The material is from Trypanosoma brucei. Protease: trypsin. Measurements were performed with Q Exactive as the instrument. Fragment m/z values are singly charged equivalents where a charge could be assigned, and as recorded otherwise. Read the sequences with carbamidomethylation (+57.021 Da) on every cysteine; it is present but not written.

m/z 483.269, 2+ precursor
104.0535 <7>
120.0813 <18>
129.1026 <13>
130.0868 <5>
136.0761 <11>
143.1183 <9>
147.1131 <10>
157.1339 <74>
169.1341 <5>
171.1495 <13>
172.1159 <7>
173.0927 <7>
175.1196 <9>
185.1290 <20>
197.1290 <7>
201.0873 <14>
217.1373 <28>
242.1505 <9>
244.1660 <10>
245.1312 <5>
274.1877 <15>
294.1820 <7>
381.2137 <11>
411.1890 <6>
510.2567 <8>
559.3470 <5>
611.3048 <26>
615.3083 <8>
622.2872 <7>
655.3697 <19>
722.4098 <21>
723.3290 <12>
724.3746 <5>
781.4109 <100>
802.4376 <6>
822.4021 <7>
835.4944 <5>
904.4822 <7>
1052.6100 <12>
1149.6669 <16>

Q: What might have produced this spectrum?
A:
1. ALGITESFK 99%

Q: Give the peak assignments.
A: y7 = 781.4109, a2 = 157.1339, y5 = 611.3048, b2 = 185.1290, F immonium = 120.0813, y1-18 = 129.1026, y3 = 381.2137, y1 = 147.1131, b3 = 242.1505, y4 = 510.2567, y2 = 294.1820, y1-17 = 130.0868

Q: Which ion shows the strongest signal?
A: The m/z 781.4109 peak is y7, meaning the last 7 residues (GITESFK), charge 1+.

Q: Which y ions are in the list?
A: y1, y2, y3, y4, y5 and y7.